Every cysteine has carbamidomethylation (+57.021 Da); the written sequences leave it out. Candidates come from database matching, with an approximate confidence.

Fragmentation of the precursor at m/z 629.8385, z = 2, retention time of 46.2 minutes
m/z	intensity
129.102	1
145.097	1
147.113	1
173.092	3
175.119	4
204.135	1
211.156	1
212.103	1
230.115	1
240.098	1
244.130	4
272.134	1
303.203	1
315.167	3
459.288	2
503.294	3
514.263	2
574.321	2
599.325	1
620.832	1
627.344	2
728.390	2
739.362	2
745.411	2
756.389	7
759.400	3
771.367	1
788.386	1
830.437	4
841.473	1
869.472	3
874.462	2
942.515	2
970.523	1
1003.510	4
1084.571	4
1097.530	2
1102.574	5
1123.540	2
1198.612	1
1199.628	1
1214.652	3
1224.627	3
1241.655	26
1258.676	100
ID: RVEELELTNR
Conf.: 0.99
Mods: none
Molecular formula: C52H91N17O19
Precursor error: -4.2 ppm
Intensity explained: 65%
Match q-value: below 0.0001
Measured neutral mass: 1257.662 Da
Residues whose order the peaks leave open: none
Identified fragments: 175.119 y1, 503.294 y4, 874.462 y7, 1003.510 y8, 1102.574 y9, 514.263 b4, 627.344 b5, 756.389 b6, 869.472 b7, 970.523 b8, 1084.571 b9, 272.134 y2-NH3, 728.390 y6-NH3, 739.362 b6-NH3, 841.473 a7, 620.832 prec-H2O++, 1258.676 prec

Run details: Conditions of this sample: organism: Cuerna striata; material: spermatostyles (pooled from several males); extract: SDS-PAGE gel slice, in-gel tryptic digest; fraction: gel slice 3. enzyme=trypsin. Measurements were performed with Orbitrap Fusion Lumos as the instrument.